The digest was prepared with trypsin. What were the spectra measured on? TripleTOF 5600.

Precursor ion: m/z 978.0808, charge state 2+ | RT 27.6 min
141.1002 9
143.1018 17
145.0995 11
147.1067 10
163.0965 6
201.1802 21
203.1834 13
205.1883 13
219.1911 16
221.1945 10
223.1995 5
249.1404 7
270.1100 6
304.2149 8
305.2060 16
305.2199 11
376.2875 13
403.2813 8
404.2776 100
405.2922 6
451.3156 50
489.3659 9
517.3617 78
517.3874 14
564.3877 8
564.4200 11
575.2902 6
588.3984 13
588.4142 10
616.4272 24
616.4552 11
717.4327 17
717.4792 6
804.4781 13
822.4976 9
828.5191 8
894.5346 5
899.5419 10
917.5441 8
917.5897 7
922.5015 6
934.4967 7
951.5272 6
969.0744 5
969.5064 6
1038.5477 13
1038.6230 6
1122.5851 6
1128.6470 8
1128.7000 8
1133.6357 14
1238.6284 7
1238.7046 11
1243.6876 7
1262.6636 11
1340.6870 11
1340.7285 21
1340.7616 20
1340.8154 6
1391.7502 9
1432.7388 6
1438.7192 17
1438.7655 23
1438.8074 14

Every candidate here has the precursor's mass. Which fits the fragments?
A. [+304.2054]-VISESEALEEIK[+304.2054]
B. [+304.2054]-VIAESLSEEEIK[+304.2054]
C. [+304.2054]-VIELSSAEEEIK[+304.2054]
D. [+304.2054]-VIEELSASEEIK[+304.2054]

Answer B: [+304.2054]-VIAESLSEEEIK[+304.2054].

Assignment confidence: 0.99
Annotation: b1+ = 404.2776; b2+ = 517.3617; y1+ = 451.3156; y10+ = 1438.7655; b4+ = 717.4327; b8+ = 1133.6357; b5+ = 804.4781; y6+ = 1038.5477; a1+ = 376.2875; b3+ = 588.3984; b9+ = 1262.6636; b6-H2O+ = 899.5419; y4+ = 822.4976; a2+ = 489.3659; y2+ = 564.3877; b6+ = 917.5441; y5-NH3+ = 934.4967; y5+ = 951.5272; precursor-H2O++ = 969.0744